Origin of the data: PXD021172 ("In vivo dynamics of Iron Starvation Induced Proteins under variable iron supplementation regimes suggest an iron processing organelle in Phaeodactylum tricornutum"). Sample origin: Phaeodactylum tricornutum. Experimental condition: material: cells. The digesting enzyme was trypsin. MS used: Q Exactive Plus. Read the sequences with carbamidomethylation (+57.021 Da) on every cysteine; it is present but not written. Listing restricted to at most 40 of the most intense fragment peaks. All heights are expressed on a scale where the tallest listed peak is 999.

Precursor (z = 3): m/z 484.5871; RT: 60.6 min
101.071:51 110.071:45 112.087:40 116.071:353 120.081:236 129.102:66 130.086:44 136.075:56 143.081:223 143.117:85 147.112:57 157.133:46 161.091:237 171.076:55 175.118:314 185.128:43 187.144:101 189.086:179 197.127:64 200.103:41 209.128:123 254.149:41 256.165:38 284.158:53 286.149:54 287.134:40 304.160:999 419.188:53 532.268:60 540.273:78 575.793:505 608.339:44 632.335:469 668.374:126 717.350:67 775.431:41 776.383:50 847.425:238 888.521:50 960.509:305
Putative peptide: none found